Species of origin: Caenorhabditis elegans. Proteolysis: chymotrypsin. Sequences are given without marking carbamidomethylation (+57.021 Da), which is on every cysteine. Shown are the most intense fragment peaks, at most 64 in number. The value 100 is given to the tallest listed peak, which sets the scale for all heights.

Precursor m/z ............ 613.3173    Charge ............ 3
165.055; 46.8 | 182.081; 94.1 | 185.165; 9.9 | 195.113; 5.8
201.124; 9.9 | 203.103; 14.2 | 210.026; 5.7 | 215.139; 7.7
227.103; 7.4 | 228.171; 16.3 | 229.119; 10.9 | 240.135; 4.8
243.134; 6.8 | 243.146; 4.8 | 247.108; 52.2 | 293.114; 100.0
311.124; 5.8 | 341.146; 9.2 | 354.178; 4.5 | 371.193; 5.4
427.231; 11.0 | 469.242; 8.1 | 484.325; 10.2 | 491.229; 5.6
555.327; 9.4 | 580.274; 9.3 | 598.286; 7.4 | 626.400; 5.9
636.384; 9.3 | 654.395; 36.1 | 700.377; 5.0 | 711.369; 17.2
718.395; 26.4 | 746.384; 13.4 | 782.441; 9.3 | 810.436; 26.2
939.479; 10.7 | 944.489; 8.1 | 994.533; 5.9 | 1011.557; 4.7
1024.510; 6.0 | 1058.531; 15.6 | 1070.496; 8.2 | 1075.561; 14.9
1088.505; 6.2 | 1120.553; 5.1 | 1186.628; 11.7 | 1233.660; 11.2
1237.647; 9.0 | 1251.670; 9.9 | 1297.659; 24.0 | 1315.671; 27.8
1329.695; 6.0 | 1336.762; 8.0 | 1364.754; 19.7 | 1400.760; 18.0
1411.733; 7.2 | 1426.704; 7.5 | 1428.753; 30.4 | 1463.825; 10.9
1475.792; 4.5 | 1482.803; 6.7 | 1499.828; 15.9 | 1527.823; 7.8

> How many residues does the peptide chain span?
It contains 15 residues.

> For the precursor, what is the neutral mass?
1836.930 Da, obtained as 3 × (m/z − 1.00728).

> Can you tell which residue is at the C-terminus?
Y, that is, tyrosine.

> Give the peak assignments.
y2-H2O 293.114, y1 182.081, b6-CH4SO 654.395, b12 1428.753, b11 1315.671, b6 718.395, b11-H2O 1297.659, b12-CH4SO 1364.754, a12 1400.760, int. PENKEL 711.369, b2 228.171, a13 1499.828, b9 1058.531, b10 1186.628, int. VE 229.119, b13-CH4SO 1463.825, b4 484.325, int. VE-CO 201.124, b11-CH4SO 1251.670, int. PEN 341.146, b8 944.489, int. PENK 469.242, b13 1527.823, int. EL-CO 215.139, int. PE 227.103, int. PENKE 598.286, b12-NH3 1411.733, int. EL 243.134, b9-CH4SO 994.533, y2 311.124, int. KQSM(+15.99) 491.229, y9 1120.553, b6-H2O 700.377, int. NK 243.146

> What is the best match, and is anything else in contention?
* VKKQSM(+15.99)PENKELVEY, 99%

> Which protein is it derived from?
Proteasome activator complex subunit 3 (psme-3, Q95PZ7), residues 2 to 16.

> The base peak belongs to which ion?
For m/z 293.114, the assignment is y2-H2O: the last 2 residues (EY), charge 1+ after loss of water.

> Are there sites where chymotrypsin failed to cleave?
The number of missed sites is 1: after L12.